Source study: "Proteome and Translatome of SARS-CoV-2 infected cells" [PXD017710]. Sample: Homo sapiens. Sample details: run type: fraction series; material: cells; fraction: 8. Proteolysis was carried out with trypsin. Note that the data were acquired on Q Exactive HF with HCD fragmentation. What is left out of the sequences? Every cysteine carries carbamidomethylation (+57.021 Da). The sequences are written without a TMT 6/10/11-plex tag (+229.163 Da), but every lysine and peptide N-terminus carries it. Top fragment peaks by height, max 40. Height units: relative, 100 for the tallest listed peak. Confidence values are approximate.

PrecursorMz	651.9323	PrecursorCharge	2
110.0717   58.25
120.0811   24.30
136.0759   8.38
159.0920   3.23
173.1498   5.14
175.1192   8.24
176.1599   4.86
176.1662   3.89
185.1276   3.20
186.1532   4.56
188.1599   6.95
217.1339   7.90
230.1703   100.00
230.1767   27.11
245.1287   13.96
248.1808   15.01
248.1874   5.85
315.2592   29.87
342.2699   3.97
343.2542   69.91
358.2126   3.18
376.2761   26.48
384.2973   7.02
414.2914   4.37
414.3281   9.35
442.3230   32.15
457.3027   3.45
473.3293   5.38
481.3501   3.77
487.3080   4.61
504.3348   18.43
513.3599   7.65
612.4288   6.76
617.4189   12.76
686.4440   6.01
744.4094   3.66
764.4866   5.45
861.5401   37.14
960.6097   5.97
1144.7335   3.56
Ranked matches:
1. LVPFIQK, 0.50
2. LVPFLQK, 0.50
Mass alone cannot separate the I and L versions.
Ions assigned, taking the likeliest candidate: {"376.2761": "y1", "504.3348": "y2", "617.4189": "y3", "764.4866": "y4", "861.5401": "y5", "960.6097": "y6", "343.2542": "b1", "442.3230": "b2", "686.4440": "b4", "487.3080": "y2-NH3", "315.2592": "a1", "414.3281": "a2", "217.1339": "int. PF-CO", "245.1287": "int. PF", "358.2126": "int. PFI", "120.0811": "immonium F", "230.1703": "intact tag"}